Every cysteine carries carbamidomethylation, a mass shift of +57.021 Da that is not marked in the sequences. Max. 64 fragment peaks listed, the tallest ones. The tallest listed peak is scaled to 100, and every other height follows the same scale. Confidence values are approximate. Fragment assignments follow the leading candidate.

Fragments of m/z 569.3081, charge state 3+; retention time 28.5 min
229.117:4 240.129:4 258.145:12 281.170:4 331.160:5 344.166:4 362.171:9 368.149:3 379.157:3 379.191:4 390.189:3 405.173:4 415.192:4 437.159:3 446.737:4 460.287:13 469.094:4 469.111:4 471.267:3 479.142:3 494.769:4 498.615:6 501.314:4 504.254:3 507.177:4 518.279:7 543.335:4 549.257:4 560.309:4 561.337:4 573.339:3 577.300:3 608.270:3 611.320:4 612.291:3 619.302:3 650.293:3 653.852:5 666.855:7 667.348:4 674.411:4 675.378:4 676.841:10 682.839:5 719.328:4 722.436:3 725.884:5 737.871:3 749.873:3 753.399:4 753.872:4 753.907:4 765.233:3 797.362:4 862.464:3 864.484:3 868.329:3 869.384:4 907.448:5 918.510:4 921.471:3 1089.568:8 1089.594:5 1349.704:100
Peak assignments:
460.287	y(4)
561.337	y(5)
281.170	y(5)++
674.411	y(6)
494.769	y(9)++
1089.594	y(10)
1349.704	y(12)
753.399	y(14)++
258.145	b(3)
543.335	y(5)-H2O
666.855	y(12)-NH3++
362.171	int(PYT)
753.907	y(14)++ M+1
Assignment: TVGVPYTADQITNAKK - 0.99
Mods: none
Formula: C75H124N20O25
Theoretical neutral mass: 1704.9046 Da
Precursor error: -1.3 ppm
Share of listed intensity explained: 46%
Bond coverage: 8 of 15
Source protein: Cytochrome cbb3 oxidase, cytochrome c subunit ccoO (ccoO, A0A0H3C6N3)
Stretches of unproven order: T1-V2, P5-Y6, A8-Q10, N13-K16

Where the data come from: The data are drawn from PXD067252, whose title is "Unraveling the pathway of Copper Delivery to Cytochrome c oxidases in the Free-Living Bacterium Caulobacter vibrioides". Organism(s): Caulobacter vibrioides NA1000. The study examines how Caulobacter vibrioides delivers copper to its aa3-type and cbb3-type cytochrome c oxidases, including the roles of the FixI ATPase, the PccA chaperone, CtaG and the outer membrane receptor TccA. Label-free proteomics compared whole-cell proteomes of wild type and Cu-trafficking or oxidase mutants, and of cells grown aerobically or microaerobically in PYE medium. Sample conditions: strain: NA1000; material: whole cells. Protease for the digest: trypsin. Instrument for these spectra: timsTOF Pro.